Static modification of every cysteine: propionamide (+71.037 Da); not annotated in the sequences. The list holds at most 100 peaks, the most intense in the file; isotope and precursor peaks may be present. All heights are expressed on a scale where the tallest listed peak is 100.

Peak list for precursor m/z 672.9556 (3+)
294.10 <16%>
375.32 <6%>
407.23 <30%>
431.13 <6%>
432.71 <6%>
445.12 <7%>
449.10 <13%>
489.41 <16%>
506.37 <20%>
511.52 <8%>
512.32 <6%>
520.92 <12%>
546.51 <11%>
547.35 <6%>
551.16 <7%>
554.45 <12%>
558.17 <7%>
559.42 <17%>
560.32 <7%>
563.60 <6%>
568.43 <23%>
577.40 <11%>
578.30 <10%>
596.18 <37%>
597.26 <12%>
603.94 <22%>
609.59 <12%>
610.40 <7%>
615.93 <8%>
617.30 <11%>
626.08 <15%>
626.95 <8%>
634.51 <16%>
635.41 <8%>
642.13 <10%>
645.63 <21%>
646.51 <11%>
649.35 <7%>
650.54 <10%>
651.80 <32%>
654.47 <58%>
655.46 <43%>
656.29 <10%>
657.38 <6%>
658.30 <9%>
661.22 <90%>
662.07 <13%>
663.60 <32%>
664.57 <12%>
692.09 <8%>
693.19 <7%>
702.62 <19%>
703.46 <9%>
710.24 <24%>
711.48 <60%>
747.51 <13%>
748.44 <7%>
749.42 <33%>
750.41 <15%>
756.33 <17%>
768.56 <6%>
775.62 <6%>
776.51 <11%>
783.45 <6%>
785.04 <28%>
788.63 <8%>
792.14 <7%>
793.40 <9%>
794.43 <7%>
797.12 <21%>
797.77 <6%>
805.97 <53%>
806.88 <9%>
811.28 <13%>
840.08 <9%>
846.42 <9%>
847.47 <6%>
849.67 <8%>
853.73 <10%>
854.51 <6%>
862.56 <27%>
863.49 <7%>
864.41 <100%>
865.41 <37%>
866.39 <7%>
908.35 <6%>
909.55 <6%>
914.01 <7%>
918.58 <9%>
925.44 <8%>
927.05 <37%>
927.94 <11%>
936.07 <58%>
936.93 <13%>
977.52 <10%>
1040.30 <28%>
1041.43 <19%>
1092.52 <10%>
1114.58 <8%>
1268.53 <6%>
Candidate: GDM[+15.9949]EFNTNDLDDQVLM[+15.9949]K
Certainty: 99%
PTMs: oxidation on M3 and oxidation on M16; Calculated monoisotopic mass: 2015.8452 Da; Protein's organism: Clostridioides difficile
Explained peaks:
294.10 → y2
375.32 → y6²⁺
407.23 → y3
431.13 → b4-H2O
432.71 → y7²⁺
449.10 → b4
489.41 → y8²⁺
506.37 → y4
520.92 → b9²⁺
568.43 → b10-H2O²⁺
577.40 → b10²⁺
596.18 → b5
597.26 → b5 M+1
603.94 → y10²⁺
617.30 → y5-NH3
634.51 → y5 or b11²⁺
654.47 → y11²⁺
710.24 → b6
711.48 → y12²⁺
747.51 → b13-H2O²⁺
749.42 → y6
750.41 → y6 M+1
756.33 → b13²⁺
785.04 → y13²⁺
805.97 → b14²⁺
811.28 → b7
846.42 → y7-H2O
862.56 → b15²⁺
864.41 → y7
865.41 → y7 M+1
908.35 → b8-NH3
925.44 → b8
927.05 → b16-H2O²⁺
936.07 → b16²⁺
977.52 → y8
1040.30 → b9
1041.43 → b9 M+1
1092.52 → y9
1268.53 → b11

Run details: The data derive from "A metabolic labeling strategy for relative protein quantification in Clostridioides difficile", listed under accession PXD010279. Taxon: Clostridioides difficile 630. The protein sample was treated with trypsin for digestion. Mass spectrometer LTQ Orbitrap Velos, fragmentation CID. Fragment masses are of low resolution, good to about 0.5 m/z.